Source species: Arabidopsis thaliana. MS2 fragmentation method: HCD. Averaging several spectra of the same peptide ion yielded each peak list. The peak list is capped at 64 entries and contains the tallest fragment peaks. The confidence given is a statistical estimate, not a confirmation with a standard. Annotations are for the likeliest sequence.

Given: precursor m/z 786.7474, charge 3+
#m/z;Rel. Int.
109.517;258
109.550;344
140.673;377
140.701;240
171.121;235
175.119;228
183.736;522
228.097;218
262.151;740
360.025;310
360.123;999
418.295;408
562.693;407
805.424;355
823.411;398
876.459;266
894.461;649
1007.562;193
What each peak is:
262.15  y2
894.46  b6
418.30  b1
823.41  b5
805.42  b5-H2O
876.46  b6-H2O
175.12  y1
1007.56  b7
Putative peptide: (itraq8)-LC(cam)SASAIASGTVLGLFEDSR
Est. probability: 0.90
Modifications: an iTRAQ 8-plex tag on the N-terminus and carbamidomethylation on C2; Molecular formula: C94[13C]7H168N27[15N]O34S; Monoisotopic mass: 2357.2204 Da; Explained intensity: 45%; From protein: Leucine aminopeptidase 2, chloroplastic (LAP2, Q944P7); Position in protein: 208-227; Organism: Arabidopsis thaliana; Residues the ladder does not order: C2-S5, A8-D18